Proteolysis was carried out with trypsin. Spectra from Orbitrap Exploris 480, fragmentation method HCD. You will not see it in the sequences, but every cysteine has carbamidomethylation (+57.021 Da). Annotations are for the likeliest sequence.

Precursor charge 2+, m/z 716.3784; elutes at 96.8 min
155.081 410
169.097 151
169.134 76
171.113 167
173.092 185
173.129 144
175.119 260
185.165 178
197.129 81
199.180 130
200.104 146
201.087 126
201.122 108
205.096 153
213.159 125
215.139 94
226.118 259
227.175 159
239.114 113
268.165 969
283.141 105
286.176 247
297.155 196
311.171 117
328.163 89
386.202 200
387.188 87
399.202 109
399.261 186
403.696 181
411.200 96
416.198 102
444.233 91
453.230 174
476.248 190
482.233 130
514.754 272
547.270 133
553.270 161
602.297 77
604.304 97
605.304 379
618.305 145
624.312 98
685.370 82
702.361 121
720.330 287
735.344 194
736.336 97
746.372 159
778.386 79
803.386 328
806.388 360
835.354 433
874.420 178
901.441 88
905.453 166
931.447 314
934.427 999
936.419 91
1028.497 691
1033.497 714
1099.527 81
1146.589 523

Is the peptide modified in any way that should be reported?
No modification to report.

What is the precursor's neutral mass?
Neutral mass: 1430.742 Da; formula: (m/z − 1.00728) × 2.

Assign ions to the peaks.
y(1) 175.119
y(5) 605.304
y(6) 720.330
y(7) 835.354
y(8) 934.427
y(9) 1033.497
y(10) 1146.589
b(2) 173.092
b(3) 286.176
b(4) 399.261
b(2)-H2O 155.081
b(3)-H2O 268.165
int GI 171.113
int LV-CO 185.165
int TI-H2O 197.129
int IL-CO 199.180
int LV 213.159
int TI 215.139
int IL 227.175

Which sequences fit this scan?
1. ATILVVDDEMGIR - 0.99
Probable co-eluting peptide: FGVSAAAMAVAAAPGAGGAAAAEEK, 3+, precursor 716.03. Ions: b(2) 205.096, y(5) 547.270, b(7) 604.304, y(6) 618.305, b(8) 735.344, y(8) 746.372, y(9) 803.386, b(9) 806.388, y(10) 874.420, b(10) 905.453, y(11) 931.447, y(12) 1028.497